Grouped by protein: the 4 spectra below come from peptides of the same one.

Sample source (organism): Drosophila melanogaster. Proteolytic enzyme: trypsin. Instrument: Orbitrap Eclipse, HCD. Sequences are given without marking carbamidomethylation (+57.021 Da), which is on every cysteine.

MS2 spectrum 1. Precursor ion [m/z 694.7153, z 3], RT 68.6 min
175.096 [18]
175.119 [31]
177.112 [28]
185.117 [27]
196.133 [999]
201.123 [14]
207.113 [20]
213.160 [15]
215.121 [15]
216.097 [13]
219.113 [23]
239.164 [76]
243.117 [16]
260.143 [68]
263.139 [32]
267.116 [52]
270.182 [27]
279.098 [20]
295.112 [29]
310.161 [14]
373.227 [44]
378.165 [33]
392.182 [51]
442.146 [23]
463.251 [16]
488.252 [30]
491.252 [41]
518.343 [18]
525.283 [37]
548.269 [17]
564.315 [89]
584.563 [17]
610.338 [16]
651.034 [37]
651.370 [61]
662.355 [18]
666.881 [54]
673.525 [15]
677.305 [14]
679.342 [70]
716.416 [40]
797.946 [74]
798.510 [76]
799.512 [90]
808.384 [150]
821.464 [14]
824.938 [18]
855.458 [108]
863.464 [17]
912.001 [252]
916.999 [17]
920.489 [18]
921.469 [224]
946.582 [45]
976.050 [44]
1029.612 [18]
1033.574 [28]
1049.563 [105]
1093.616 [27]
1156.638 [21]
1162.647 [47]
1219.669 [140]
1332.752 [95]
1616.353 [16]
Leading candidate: MKLDYVLGLKIEDFLER
ID confidence: 99%
Labelled peaks:
175.119 → y1
213.160 → int. VL
243.117 → b2-NH3
260.143 → b2
263.139 → int. YV
270.182 → int. VLG
279.098 → int. DY
373.227 → b3
378.165 → int. DYV
392.182 → int. LDY
488.252 → b4
491.252 → int. LDYV
525.283 → y8^2
564.315 → y4
610.338 → y10^2
651.034 → y16^3
651.370 → y16^3+i
666.881 → y11^2
679.342 → y5
716.416 → y12^2
797.946 → y13^2
808.384 → y6
824.938 → b14-NH3^2
855.458 → y14^2
863.464 → b7
912.001 → y15^2
920.489 → b8
921.469 → y7
976.050 → y16^2
1033.574 → b9
1049.563 → y8
1162.647 → y9
1219.669 → y10
1332.752 → y11

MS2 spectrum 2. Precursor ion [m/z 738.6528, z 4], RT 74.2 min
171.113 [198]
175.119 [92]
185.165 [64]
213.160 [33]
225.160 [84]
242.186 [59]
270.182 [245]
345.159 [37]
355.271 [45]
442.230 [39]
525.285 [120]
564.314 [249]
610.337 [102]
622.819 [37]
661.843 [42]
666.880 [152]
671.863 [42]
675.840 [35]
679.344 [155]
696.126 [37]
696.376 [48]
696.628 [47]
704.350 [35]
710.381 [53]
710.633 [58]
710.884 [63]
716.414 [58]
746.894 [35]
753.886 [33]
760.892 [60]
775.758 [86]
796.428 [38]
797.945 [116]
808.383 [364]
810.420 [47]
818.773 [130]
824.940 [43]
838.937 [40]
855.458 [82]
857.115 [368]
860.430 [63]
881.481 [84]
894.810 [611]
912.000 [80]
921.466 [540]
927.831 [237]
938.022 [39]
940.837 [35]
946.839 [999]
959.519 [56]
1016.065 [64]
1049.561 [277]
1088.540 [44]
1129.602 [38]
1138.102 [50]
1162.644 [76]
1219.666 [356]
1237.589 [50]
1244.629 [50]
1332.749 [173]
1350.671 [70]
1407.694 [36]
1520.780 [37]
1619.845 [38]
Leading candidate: IGVLDESRMKLDYVLGLKIEDFLER
ID confidence: 99%
Labelled peaks:
171.113 → b2
175.119 → y1
185.165 → int. VL-CO
213.160 → int. VL
242.186 → a3
270.182 → b3
355.271 → int. LKI
525.285 → y8^2
564.314 → y4
610.337 → y10^2
666.880 → y11^2
679.344 → y5
696.126 → y23^4
696.376 → y23^4+i
696.628 → y23^4+2i
710.381 → y24^4
710.633 → y24^4+i
710.884 → y24^4+2i
716.414 → y12^2
760.892 → b13^2
775.758 → y19^3
797.945 → y13^2
808.383 → y6
810.420 → b14^2
818.773 → y20^3
855.458 → y14^2
857.115 → y21^3
894.810 → y22^3
912.000 → y15^2
921.466 → y7
927.831 → y23^3
946.839 → y24^3
1016.065 → b18^2
1049.561 → y8
1129.602 → b10
1162.644 → y9
1219.666 → y10
1332.749 → y11
1520.780 → b13
1619.845 → b14

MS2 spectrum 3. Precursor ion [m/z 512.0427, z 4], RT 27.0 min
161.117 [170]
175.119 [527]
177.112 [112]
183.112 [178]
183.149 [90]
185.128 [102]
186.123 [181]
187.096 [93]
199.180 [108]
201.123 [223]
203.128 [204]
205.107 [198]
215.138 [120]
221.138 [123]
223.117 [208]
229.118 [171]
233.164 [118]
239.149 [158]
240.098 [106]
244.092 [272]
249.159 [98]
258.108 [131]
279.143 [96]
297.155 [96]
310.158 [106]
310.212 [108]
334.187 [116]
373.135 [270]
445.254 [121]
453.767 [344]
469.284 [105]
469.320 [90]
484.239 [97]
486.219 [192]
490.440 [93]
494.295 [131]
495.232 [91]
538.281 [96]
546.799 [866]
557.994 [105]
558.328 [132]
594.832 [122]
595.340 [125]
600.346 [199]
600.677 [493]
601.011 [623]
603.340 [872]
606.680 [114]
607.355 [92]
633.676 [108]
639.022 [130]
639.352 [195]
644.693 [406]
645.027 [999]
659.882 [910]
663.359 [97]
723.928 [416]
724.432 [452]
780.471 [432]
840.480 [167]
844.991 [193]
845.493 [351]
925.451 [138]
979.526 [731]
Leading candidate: LDQELKIIGEYGLRNKR
ID confidence: 99%
Labelled peaks:
175.119 → y1
201.123 → a2
229.118 → b2
373.135 → int. DQE
445.254 → y7-NH3^2
453.767 → y7^2
486.219 → b4
538.281 → y9-NH3^2
546.799 → y9^2
594.832 → y10-NH3^2
603.340 → y10^2
644.693 → y16^3
659.882 → y11^2
723.928 → y12^2
724.432 → y12^2+i
780.471 → y13^2
840.480 → b7
844.991 → y14^2
845.493 → y14^2+i

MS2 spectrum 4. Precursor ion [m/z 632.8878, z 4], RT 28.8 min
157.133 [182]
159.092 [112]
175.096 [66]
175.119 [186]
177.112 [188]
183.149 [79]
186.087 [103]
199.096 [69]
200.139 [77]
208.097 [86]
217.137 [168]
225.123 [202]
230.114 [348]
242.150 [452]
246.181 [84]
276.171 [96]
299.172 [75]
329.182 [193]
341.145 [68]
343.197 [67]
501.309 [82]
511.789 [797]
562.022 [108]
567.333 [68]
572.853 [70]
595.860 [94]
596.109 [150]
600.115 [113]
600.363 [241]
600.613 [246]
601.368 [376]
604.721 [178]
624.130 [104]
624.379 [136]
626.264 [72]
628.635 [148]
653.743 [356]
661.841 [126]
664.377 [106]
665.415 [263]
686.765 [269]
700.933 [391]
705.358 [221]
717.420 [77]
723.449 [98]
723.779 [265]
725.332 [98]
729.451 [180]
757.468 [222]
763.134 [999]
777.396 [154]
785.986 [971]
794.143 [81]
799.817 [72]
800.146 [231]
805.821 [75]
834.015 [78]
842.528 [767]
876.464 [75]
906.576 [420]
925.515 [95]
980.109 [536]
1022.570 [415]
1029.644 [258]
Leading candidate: LQTQVFKLGLAKSIHHARVLIR
ID confidence: 99%
Labelled peaks:
175.119 → y1
200.139 → int. AK
225.123 → b2-NH3
230.114 → int. QT
242.150 → b2
276.171 → int. FK
329.182 → int. TQV
343.197 → b3
501.309 → y8^2
562.022 → y15^3
600.363 → b11^2
601.368 → y10^2
604.721 → y16^3
628.635 → prec-NH3^4
653.743 → y17^3
665.415 → y11^2
686.765 → y18^3
700.933 → y12^2
729.451 → y19^3
757.468 → y13^2
763.134 → y20^3
785.986 → y14^2
805.821 → y21^3
834.015 → y15-NH3^2
842.528 → y15^2
906.576 → y16^2
980.109 → y17^2
1029.644 → y18^2

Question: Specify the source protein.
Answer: Small ribosomal subunit protein uS4 (RpS9, P55935).

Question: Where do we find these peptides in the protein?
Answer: LDQELKIIGEYGLRNKR (26-42), IGVLDESRMKLDYVLGLKIEDFLER (85-109), MKLDYVLGLKIEDFLER (93-109), LQTQVFKLGLAKSIHHARVLIR (111-132).

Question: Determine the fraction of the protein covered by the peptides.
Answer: A total of 64 of 195 residues (33%).